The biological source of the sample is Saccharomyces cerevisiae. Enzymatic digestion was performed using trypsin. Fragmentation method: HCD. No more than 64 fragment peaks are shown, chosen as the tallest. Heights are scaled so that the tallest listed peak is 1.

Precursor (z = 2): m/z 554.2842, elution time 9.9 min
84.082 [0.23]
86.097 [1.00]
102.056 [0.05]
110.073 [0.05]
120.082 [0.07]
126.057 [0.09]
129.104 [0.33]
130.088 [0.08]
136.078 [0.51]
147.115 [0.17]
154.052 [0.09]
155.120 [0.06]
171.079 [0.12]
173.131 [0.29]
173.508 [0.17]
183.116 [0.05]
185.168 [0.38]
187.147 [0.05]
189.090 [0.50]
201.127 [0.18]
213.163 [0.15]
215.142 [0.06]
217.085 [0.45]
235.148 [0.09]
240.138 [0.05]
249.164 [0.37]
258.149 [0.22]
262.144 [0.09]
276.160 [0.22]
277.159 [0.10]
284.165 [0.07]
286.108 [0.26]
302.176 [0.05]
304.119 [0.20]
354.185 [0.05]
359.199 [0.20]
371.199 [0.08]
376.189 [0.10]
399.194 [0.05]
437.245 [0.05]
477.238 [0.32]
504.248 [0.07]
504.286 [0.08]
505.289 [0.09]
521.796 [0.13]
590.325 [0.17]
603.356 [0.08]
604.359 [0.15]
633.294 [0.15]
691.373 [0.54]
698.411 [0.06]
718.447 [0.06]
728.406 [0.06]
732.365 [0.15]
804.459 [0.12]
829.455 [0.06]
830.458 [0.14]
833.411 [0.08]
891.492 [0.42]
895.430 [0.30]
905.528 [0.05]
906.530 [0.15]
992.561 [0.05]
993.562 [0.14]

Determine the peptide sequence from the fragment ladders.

With a charge of 2+, the precursor at m/z 554.2842 amounts to 1106.554 Da as a neutral molecule.

y fragments, read from the C-terminus, starting with one water and one proton (19.018):
y1 147.115: +128.097 = K
y2 262.144: +115.029 = D
y3 376.189: +114.045 = N
y4 477.238: +101.049 = T
y5 590.325: +113.087 = L/I
y6 691.373: +101.048 = T
y7 804.459: +113.086 = L/I
y8 891.492: +87.033 = S
Last y ion to MH+: 216.07 = a gap that fits D + T, or E + S (order open)

b-ion series, N-terminus onward, starting at 1.007 (a proton):
b2 217.085: +216.078 = a gap that fits D + T, or E + S (order open)
b3 304.119: +87.034 = S

Together the steps give (216.078 Da)SLTLTNDK, with each open stretch written as its mass. Mass does not tell L from I, so L stands for either.

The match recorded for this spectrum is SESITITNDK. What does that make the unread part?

SE accounts for the 216.078 gap (calc. 216.075).
Whole peptide: calculated 1106.546 Da, measured 1106.554.

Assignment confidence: 99%
Peak annotations: [(84.082, "Imm-K-NH3"), (86.097, "Imm-L/I"), (102.056, "Imm-E"), (129.104, "y1-H2O"), (130.088, "y1-NH3"), (147.115, "y1"), (173.131, "internal SI-CO"), (183.116, "internal SI-H2O"), (187.147, "internal IT-CO"), (189.090, "a2"), (201.127, "internal SI"), (215.142, "internal IT"), (217.085, "b2"), (262.144, "y2"), (284.165, "internal SIT-H2O"), (286.108, "b3-H2O"), (302.176, "internal SIT"), (304.119, "b3"), (376.189, "y3"), (399.194, "b4-H2O"), (437.245, "y8-H2O(2+)"), (477.238, "y4"), (590.325, "y5"), (691.373, "y6"), (804.459, "y7"), (891.492, "y8")]
Further peaks fit a co-eluting peptide: VLYVENQDK, charge 2, m/z 554.29; its peaks: b2 213.163, y4 504.248, y5 633.294, y6 732.365, y7 895.430